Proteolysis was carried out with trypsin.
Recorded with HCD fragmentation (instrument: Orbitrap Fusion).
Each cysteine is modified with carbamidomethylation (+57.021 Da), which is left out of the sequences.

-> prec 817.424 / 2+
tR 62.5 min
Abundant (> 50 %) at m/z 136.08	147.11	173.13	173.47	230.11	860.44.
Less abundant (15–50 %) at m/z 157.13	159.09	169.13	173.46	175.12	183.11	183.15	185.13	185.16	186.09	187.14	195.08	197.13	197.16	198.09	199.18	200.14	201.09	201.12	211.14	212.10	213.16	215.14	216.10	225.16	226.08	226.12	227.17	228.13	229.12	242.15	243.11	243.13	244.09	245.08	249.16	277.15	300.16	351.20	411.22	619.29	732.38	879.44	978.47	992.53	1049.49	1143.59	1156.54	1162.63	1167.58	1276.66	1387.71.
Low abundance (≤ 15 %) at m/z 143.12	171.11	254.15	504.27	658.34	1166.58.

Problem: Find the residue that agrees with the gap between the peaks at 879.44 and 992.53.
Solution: gap=113.09; residue=leucine or isoleucine (L/I); residue mass=113.08

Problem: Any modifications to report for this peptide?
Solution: No, none to report.

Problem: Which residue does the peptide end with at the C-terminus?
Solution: Lysine (K)

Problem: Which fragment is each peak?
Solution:
147.11  y1
212.10  b2-H2O
230.11  b2
504.27  y4
619.29  y5
732.38  y6
879.44  y7
992.53  y8
1162.63  y10
1387.71  y12-NH3

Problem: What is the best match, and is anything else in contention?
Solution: TQQNGIIFIDEIDK
ID confidence: 0.99

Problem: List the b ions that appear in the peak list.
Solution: b2.

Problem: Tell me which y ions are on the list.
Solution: y1, y4, y5, y6, y7, y8 and y10.

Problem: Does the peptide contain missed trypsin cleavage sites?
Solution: No, none.

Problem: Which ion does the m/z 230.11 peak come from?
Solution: The peak at m/z 230.11 is assigned to b2, which represents the first 2 residues (TQ), charge 1+.